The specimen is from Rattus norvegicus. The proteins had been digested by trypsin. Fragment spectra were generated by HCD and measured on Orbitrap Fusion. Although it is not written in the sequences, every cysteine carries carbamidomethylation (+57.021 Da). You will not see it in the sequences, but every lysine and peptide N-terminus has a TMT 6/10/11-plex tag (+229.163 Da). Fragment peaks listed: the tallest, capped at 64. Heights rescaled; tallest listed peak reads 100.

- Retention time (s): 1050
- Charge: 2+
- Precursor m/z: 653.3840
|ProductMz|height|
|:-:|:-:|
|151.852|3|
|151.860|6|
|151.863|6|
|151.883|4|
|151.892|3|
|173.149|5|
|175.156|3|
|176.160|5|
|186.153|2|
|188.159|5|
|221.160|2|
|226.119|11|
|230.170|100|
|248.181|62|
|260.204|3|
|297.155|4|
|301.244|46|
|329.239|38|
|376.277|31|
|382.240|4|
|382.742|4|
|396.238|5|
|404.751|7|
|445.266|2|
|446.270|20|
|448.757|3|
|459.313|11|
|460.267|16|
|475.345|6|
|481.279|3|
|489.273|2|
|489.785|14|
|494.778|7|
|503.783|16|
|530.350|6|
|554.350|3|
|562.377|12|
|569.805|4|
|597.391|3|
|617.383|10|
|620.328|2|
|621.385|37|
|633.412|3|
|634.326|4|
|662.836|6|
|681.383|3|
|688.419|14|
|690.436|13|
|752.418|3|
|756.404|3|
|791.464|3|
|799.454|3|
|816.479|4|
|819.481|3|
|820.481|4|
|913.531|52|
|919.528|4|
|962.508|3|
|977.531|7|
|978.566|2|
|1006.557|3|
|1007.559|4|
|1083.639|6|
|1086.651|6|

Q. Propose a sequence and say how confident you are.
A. VPQASAM(ox)K
Probability correct: 95%
Also possible: none close

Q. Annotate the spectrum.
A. y1 = 376.277 | y4 = 681.383 | y5 = 752.418 | y7 = 977.531 | y7++ = 489.273 | b1 = 329.239 | b3 = 554.350 | y2-CH4SO = 459.313 | y3-CH4SO = 530.350 | y4-CH4SO = 617.383 | y5-CH4SO = 688.419 | y6-CH4SO = 816.479 | y7-CH4SO = 913.531 | a1 = 301.244 | parent-CH4SO++ = 621.385 | whole tag = 230.170

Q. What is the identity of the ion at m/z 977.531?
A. Ion: y7. m/z: 977.531. Corresponds to the last 7 residues (PQASAMK), charge 1+.

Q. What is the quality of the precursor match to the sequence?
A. m/z calculated: 653.3837. Resulting error: +0.5 ppm.

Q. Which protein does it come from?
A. Adenosylhomocysteinase-like 2 (Ahcyl2, A0A8I6ABA9), residues 119 to 126.

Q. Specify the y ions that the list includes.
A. y1, y4, y5 and y7.